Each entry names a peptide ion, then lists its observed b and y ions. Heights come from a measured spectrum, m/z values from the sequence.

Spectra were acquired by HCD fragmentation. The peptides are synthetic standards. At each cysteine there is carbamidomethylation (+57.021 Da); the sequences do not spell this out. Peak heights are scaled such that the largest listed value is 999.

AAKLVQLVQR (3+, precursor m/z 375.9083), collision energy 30
143.0815	100	b_2
175.1190	290	y_1
271.1765	100	b_3
303.1775	639	y_2
384.2605	290	b_4
402.2459	999	y_3
483.3289	330	b_5
492.3217	100	y_8 2+
515.3300	679	y_4
611.3875	160	b_6
643.3886	160	y_5
742.4570	110	y_6
855.5411	130	y_7

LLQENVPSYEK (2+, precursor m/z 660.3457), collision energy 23
147.1128	70	y_1
227.1754	270	b_2
276.1554	50	y_2
355.2340	180	b_3
439.2187	40	y_3
484.2766	70	b_4
526.2507	40	y_4
547.2617	809	y_9 2+
598.3195	60	b_5
603.8037	220	y_10 2+
623.3035	999	y_5
697.3879	220	b_6
722.3719	130	y_6
836.4149	240	y_7
965.4575	440	y_8
1044.5360	20	b_9
1093.5160	390	y_9
1173.5786	20	b_10

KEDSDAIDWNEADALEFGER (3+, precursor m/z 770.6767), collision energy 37
175.1190	615	y_1
181.0951	123	y_3 2+
187.0895	154	b_3 2+
258.1448	123	b_2
361.1830	261	y_3
373.1718	246	b_3
460.2038	123	b_4
508.2514	922	y_4
575.2308	200	b_5
637.2940	968	y_5
646.2679	523	b_6
652.2755	108	b_11 2+
750.3781	753	y_6
759.3519	584	b_7
821.4152	999	y_7
874.3788	907	b_8
936.4421	999	y_8
1007.4792	830	y_9
1060.4581	261	b_9
1136.5219	338	y_10
1250.5648	154	y_11

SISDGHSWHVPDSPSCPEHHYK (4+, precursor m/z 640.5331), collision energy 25
201.1234	190	b_2
405.6983	71	y_6 2+
485.2104	119	y_12 3+
504.2201	285	b_9 2+
553.7543	357	b_10 2+
577.7560	71	y_9 2+
621.2720	190	y_10 2+
719.6500	71	y_18 3+
727.3119	833	y_12 2+
750.6521	24	b_20 3+
757.9924	71	y_19 3+
787.0030	999	y_20 3+
810.3893	119	y_6
1007.4330	95	b_9
1106.5013	71	b_10

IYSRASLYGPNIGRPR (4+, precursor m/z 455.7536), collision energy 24
277.1547	30	b_2
343.8578	10	y_9 3+
405.2407	40	y_7 2+
433.7514	120	y_8 2+
515.2831	849	y_9 2+
569.6411	999	y_15 3+
571.8251	20	y_10 2+
678.3569	30	b_6
791.4410	30	b_7

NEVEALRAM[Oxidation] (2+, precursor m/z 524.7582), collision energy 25
166.0532	60	y_1
237.0903	70	y_2
244.0928	739	b_2
343.1612	370	b_3
393.1915	180	y_3
403.2155	60	y_7 2+
467.7368	10	y_8 2+
472.2038	70	b_4
506.2755	200	y_4
543.2409	40	b_5
577.3126	370	y_5
706.3552	999	y_6
805.4236	799	y_7
812.4261	40	b_7
883.4632	20	b_8
934.4662	10	y_8

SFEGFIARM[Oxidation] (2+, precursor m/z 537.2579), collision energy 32
166.0532	210	y_1
235.1077	729	b_2
322.1544	120	y_2
364.1503	60	b_3
393.1915	529	y_3
421.1718	80	b_4
506.2755	490	y_4
653.3439	240	y_5
710.3654	939	y_6
839.4080	999	y_7
908.4625	40	b_8

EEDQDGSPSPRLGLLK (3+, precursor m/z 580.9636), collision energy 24
147.1128	30	y_1
259.0925	100	b_2
260.1969	20	y_2
398.7738	50	y_7 2+
442.2898	40	y_8 2+
490.8162	799	y_9 2+
534.3322	210	y_10 2+
562.8430	989	y_11 2+
617.2050	10	b_5
620.3564	999	y_12 2+
684.3857	180	y_13 2+
741.8992	529	y_14 2+
796.5403	10	y_7
806.4205	30	y_15 2+
980.6251	20	y_9

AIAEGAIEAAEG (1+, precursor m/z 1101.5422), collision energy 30
185.1284	110	b_2
205.0819	20	y_2
256.1656	120	b_3
385.2082	190	b_4
442.2296	460	b_5
476.1987	20	y_5
513.2667	999	b_6
589.2828	30	y_6
626.3508	230	b_7
755.3934	200	b_8
826.4305	140	b_9
897.4677	50	b_10

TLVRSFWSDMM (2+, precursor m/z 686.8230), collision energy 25
150.0583	320	y_1
215.1390	220	b_2
281.0988	350	y_2
314.2074	30	b_3
396.1258	70	y_3
445.7478	60	b_7 2+
470.3085	50	b_4
483.1578	80	y_4
489.2638	30	b_8 2+
546.7773	430	b_9 2+
557.3406	30	b_5
612.2975	60	b_10 2+
669.2371	50	y_5
704.4090	160	b_6
890.4883	330	b_7
977.5203	170	b_8
1059.4386	30	y_8
1092.5472	999	b_9
1158.5071	140	y_9
1223.5878	280	b_10

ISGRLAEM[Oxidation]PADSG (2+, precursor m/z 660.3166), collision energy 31
163.0713	110	y_2
201.1234	60	b_2
278.0983	70	y_3
364.2085	20	b_7 2+
414.2459	40	b_4
437.7262	340	b_8 2+
446.1881	440	y_5
486.2526	50	b_9 2+
521.7711	70	b_10 2+
527.3300	40	b_5
579.2846	70	b_11 2+
593.2236	30	y_6
598.3671	110	b_6
622.8006	40	b_12 2+
727.4097	360	b_7
874.4451	999	b_8
1042.5350	130	b_10
1119.5099	40	y_11
1157.5619	80	b_11
1206.5419	50	y_12

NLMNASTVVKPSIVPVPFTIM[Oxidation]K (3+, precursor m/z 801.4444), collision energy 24
147.1128	10	y_1
228.1343	639	b_2
294.1482	60	y_2
359.1747	350	b_3
376.7042	170	y_6 2+
407.2323	30	y_3
473.2177	80	b_4
474.7648	280	y_8 2+
508.2799	30	y_4
524.2990	90	y_9 2+
544.2548	210	b_5
621.8292	20	b_12 2+
631.2868	30	b_6
672.8834	90	y_12 2+
678.3712	50	b_13 2+
727.9054	60	b_14 2+
732.3345	30	b_7
736.9309	150	y_13 2+
752.4011	579	y_6
776.4318	20	b_15 2+
786.4651	90	y_14 2+
831.4029	50	b_8
835.9993	80	y_15 2+
851.4695	30	y_7
886.5231	150	y_16 2+
930.0392	370	y_17 2+
948.5223	999	y_8
965.5577	250	y_18 2+
1022.5792	559	y_19 2+
1047.5907	90	y_9
1058.5663	20	b_10
1088.0995	619	y_20 2+
1128.6101	20	b_21 2+
1242.6511	10	b_12
1344.7595	160	y_12
1355.7351	60	b_13
1454.8036	100	b_14
1472.8545	20	y_13

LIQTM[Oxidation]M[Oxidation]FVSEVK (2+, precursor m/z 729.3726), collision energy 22
147.1128	150	y_1
227.1754	260	b_2
246.1812	150	y_2
355.2340	280	b_3
375.2238	70	y_3
456.2816	50	b_4
462.2558	360	y_4
501.7354	10	y_8 2+
552.2592	20	y_9 2+
561.3243	80	y_5
603.3171	40	b_5
616.2885	999	y_10 2+
672.8305	130	y_11 2+
708.3926	80	y_6
750.3525	20	b_6
855.4280	90	y_7
897.4209	20	b_7
996.4893	90	b_8
1002.4634	90	y_8
1083.5214	20	b_9
1103.5111	310	y_9
1212.5640	30	b_10
1231.5697	210	y_10
1311.6323	40	b_11